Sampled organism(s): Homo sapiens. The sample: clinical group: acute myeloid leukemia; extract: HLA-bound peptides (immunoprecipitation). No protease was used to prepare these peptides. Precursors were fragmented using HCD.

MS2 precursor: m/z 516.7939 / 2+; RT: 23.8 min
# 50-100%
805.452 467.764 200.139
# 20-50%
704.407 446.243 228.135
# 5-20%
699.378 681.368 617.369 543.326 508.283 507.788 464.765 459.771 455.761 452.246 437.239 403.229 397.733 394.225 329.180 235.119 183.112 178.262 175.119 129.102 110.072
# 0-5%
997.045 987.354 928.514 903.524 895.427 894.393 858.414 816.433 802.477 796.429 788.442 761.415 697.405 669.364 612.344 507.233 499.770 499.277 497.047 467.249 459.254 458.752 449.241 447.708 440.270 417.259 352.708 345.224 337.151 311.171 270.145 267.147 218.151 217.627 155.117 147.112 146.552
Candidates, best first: {"NLTSVTKNR": "99%"}
Modified residues: none | Molecular formula: C42H77N15O15 | Theoretical neutral mass: 1031.5724 Da | Bond coverage: 6 of 8 | Neutral mass: 1031.573 Da
What each peak is: y1 at 175.119 | a2 at 200.139 | b2 at 228.135 | b3-18 at 311.171 | b3 at 329.180 | y6^2 at 352.708 | y7-18^2 at 394.225 | y7^2 at 403.229 | y3 at 417.259 | y8^2 at 459.771 | prec-18^2 at 507.788 | prec-17^2 at 508.283 | y5 at 617.369 | y6 at 704.407 | y7 at 805.452